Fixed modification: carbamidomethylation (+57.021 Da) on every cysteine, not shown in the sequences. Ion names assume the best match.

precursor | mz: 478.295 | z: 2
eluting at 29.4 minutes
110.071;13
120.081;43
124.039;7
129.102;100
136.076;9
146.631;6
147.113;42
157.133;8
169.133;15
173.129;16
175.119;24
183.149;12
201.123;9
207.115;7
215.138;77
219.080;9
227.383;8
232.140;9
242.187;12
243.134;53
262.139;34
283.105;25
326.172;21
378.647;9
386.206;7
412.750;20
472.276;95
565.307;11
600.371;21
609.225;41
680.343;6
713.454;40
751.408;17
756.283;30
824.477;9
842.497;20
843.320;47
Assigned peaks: 129.102 y1-H2O | 147.113 y1 | 215.138 a2 | 242.187 int(LK) | 243.134 b2 | 262.139 y2 | 326.172 int(PID) | 412.750 y7-H2O²⁺ | 472.276 y4 | 600.371 y5 | 713.454 y6 | 842.497 y7
Candidate: LELKPIDK (99%)
Modified residues: none
Monoisotopic mass: 954.5750 Da
Matched intensity: 57%
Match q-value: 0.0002
Source protein: Neogenin (NEO1, Q92859)
Location: 1170-1177
Residues whose order the peaks leave open: P5-I6

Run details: Organism of origin: Homo sapiens. Conditions of this sample: strain: ARPE-19; material: late endosomes; genotype: wild type. The peptides result from digestion with trypsin. Source instrument: Q Exactive HF.